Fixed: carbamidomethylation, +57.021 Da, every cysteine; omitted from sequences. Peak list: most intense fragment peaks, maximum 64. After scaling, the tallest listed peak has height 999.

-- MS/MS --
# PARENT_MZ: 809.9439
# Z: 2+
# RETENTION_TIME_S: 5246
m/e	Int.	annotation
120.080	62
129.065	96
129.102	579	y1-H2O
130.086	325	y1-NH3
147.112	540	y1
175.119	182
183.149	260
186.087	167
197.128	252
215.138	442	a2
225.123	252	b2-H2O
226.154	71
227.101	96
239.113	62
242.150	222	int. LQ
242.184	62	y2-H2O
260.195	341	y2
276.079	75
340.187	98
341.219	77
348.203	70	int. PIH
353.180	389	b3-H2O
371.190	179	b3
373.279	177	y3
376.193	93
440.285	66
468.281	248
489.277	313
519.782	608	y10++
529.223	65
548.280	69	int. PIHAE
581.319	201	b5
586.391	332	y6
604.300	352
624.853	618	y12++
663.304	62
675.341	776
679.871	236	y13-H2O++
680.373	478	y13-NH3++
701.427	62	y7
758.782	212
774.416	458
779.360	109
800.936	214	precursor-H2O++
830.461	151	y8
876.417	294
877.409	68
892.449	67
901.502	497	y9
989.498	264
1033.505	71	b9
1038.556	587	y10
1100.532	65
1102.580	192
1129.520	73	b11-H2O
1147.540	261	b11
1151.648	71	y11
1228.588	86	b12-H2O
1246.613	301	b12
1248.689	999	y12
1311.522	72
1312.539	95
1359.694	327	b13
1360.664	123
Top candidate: ELQPIHAEDGGVLLK
Estimated confidence: firm, 99%
Lower-ranked matches: none
Bond coverage: 11 of 14; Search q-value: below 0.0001; Stretches of unproven order: E1-Q3

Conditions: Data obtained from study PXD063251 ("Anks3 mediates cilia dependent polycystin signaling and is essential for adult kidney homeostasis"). The sample was obtained from Mus musculus. Sample conditions: strain: Pkd1 flox/flox; Pax8rtTA; TetOCre; material: primary kidney cell culture; extract: anti-Anks3 immunoprecipitate, 75 kDa gel band. The protease here was trypsin. Instrument used: Q Exactive Plus.